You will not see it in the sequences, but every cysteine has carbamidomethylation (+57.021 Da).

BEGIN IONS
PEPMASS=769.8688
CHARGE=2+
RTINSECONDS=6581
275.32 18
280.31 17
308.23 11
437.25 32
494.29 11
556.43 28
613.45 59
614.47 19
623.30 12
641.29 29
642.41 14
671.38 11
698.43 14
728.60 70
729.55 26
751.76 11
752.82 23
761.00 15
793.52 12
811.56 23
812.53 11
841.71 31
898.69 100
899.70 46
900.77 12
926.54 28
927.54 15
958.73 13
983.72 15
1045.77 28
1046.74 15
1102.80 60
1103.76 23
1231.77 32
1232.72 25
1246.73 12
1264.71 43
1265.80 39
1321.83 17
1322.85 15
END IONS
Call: no confident match
Observed mass: 1537.723 Da

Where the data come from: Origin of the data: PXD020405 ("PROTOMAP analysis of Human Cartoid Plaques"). Species: Homo sapiens. Recorded for this sample: material: carotid atherosclerotic plaque tissue; clinical group: carotid atherosclerosis; method: SDS-PAGE in-gel tryptic digest, label-free LC-MS/MS; fraction: gel band 3. The peptides come from proteins digested with trypsin. Ion dissociation was performed by CID. Fragment m/z values are accurate only to about 0.5.